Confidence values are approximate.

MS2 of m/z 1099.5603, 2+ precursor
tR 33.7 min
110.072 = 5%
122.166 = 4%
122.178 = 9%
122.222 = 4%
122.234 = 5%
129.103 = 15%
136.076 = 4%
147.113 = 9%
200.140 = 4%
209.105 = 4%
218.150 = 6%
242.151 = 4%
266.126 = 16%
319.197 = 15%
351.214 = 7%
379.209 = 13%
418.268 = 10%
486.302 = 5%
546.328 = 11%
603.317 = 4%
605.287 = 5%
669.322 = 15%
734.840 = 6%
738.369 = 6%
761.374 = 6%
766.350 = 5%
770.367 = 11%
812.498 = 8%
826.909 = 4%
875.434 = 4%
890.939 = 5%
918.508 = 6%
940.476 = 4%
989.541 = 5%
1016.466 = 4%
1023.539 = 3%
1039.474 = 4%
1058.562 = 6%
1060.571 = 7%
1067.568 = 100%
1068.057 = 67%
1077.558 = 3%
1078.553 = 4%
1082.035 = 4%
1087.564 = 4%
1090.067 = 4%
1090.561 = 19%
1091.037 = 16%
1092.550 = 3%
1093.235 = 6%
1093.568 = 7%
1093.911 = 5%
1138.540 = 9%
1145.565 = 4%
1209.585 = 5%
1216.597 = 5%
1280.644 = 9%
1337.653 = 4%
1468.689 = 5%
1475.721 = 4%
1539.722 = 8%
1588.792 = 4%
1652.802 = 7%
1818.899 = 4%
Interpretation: FAIRDMGM[+15.9949]TVAAGMAIQVTAK
How sure: 0.65
Could also be: FAIRDM[+15.9949]GMTVAAGMAIQVTAK (prob. 0.35)
Localization is not certain.
Protein: Elongation factor 1-alpha (tuf, Q6LXI1); Residues: 406-426; Organism: Methanococcus maripaludis; Precursor neutral mass: 2197.106 Da
Matched peaks (best match): y1-H2O 129.103 | y1 147.113 | y2-H2O 200.140 | y2 218.150 | int. VAA 242.151 | y3 319.197 | y4 418.268 | y5 546.328 | b5 603.317 | b11²⁺ 605.287 | b13²⁺ 669.322 | b14²⁺ 734.840 | b15²⁺ 770.367 | b16²⁺ 826.909 | b17²⁺ 890.939 | y9 918.508 | b18²⁺ 940.476 | y10 989.541 | b9 1039.474 | y11 1060.571 | precursor-CH4SO²⁺ 1067.568 | precursor-H2O²⁺ 1090.561 | precursor-NH3²⁺ 1091.037 | b10 1138.540 | b11 1209.585 | b13 1337.653 | b14 1468.689 | b15-CH4SO 1475.721 | b15 1539.722 | b16 1652.802

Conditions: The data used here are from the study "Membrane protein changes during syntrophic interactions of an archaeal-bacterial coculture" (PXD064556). The study's record names Nitratidesulfovibrio vulgaris str. Hildenborough and Methanococcus maripaludis S2. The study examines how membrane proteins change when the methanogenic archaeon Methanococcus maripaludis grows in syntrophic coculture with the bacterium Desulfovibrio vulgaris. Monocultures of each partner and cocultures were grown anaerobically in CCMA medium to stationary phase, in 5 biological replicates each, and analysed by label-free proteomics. Protease for the digest: trypsin. MS2 spectra: HCD, acquired on Orbitrap Exploris 480.